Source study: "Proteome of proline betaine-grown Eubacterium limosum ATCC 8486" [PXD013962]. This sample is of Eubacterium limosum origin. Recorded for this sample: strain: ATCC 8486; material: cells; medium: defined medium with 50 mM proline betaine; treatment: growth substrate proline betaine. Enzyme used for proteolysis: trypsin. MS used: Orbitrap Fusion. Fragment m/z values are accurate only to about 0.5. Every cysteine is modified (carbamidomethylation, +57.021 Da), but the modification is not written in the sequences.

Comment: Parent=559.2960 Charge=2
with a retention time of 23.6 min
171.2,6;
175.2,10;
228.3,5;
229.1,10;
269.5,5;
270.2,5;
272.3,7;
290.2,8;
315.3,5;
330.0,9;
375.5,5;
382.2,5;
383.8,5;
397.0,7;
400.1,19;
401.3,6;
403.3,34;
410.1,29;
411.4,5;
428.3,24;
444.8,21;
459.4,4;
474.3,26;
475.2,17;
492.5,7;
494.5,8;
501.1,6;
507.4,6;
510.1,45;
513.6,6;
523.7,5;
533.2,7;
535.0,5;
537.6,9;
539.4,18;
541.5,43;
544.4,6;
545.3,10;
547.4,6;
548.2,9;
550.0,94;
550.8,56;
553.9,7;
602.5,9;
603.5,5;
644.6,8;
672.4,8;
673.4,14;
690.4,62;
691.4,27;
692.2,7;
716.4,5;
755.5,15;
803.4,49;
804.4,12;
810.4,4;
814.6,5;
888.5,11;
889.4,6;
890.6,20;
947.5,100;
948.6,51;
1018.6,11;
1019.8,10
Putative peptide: VAGSLESAIDR
Estimated probability: 99%
PTMs: none
Chemical formula: C46H80N14O18
Calculated monoisotopic mass: 1116.5775 Da
Mass error: -0.0 ppm
From protein: Lactate utilization protein (B2M23_00975, A0AAC9QRI2)
Order not shown by the fragments: E6-S7
Explained peaks: y1 (175.2), y2 (290.2), y3 (403.3), y4 (474.3), y6 (690.4), y7 (803.4), y8 (890.6), y9 (947.5), y10 (1018.6), y10++ (510.1), b2 (171.2), b3 (228.3), b4 (315.3), b5 (428.3), y5-NH3 (544.4), y6-H2O (672.4), y6-NH3 (673.4), b6-H2O (539.4), p-H2O++ (550.0), y6 isotope (691.4), y7 isotope (804.4), y9 isotope (948.6)